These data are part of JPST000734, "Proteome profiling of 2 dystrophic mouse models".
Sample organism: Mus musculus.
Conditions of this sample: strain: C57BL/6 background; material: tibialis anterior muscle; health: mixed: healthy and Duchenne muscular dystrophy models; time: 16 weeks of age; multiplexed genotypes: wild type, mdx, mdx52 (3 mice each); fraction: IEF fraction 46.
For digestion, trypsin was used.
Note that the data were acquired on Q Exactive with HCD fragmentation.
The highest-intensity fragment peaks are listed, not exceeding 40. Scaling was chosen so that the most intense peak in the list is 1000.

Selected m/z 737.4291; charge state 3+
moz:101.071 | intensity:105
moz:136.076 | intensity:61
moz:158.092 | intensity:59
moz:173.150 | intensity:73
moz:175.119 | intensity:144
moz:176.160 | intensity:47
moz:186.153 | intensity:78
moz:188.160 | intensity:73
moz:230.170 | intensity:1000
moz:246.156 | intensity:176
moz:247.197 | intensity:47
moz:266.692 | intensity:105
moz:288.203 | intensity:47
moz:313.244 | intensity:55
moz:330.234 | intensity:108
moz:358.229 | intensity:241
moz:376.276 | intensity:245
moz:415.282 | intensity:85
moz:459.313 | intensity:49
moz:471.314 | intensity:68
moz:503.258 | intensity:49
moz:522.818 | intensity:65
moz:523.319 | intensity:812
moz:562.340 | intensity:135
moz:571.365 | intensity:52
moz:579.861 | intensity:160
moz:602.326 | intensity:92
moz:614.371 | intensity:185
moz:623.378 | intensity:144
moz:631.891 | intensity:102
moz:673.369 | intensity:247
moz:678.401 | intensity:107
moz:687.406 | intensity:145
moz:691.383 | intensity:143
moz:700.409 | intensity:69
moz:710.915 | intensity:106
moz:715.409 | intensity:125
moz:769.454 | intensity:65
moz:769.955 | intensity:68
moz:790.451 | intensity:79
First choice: (tmt)-QLSDLNYK(tmt)VEGEK(tmt), 0.99
Modified residues: a TMT 6/10/11-plex tag on the N-terminus, a TMT 6/10/11-plex tag on K8 and a TMT 6/10/11-plex tag on K13
Molecular formula: C90[13C]12H167N20[15N]3O30
Observed mass: 2209.265 Da
Peak annotations: intact tag 230.170 | b4 673.369 | y1 376.276 | b1 358.229 | y4 691.383 | y3 562.340 | a1 330.234 | b8++ 710.915 | immonium Q 101.071 | y5 790.451 | y9++ isotope 769.955 | b2 471.314 | y9++ 769.454 | immonium Y 136.076